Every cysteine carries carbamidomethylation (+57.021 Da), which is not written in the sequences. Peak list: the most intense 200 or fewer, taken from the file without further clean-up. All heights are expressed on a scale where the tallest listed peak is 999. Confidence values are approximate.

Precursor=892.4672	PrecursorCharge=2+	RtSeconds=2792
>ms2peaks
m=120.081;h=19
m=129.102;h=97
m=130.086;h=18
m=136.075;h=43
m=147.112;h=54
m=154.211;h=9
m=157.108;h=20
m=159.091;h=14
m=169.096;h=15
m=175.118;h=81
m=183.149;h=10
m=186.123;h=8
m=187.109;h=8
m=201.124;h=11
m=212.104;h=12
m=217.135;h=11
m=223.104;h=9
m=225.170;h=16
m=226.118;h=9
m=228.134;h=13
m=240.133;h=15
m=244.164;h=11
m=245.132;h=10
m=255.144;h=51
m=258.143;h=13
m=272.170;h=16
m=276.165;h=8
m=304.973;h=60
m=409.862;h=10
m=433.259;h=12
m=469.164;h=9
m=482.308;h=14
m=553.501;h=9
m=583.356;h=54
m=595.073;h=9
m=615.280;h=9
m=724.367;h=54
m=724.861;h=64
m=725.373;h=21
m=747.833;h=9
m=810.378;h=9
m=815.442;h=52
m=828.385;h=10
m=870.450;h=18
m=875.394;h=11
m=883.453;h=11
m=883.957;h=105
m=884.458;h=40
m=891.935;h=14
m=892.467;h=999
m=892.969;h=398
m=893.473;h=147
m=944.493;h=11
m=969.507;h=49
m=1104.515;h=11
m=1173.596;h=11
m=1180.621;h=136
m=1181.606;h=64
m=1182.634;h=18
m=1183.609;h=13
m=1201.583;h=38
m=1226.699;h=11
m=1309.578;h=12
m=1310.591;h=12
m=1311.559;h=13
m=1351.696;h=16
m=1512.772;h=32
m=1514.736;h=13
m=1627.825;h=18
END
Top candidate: RLYPAVDEQETPLPR
Certainty: 99%
Formula: C79H126N22O25
Calculated monoisotopic mass: 1782.9264 Da
Explained intensity: 70%
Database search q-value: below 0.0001
Order taken from the database: P4-A5, V6-D7, Q9-E10, P12-L13
Interpreted peaks: 136.075 is Imm-Y | 157.108 is y1-H2O | 175.118 is y1 | 255.144 is y2-NH3 | 272.170 is y2 | 433.259 is b3 | 482.308 is y4 | 583.356 is y5 | 815.442 is b7 | 883.453 is prec-H2O^2 | 883.957 is prec-NH3^2 | 884.458 is prec-NH3^2 isotope | 892.467 is prec^2 | 892.969 is prec^2 isotope | 893.473 is prec^2 2nd isotope | 944.493 is b8 | 969.507 is y8 | 1173.596 is a10 | 1183.609 is y10 | 1201.583 is b10 | 1351.696 is y12 | 1512.772 is b13 | 1514.736 is y13 | 1627.825 is y14

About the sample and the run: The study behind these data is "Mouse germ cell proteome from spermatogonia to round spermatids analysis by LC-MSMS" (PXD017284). Species sampled: Mus musculus. Conditions of this sample: material: male germ cells; time: round spermatids; fraction: fraction 1. Digestion was done with trypsin. How were the spectra acquired? On Q Exactive HF, using HCD.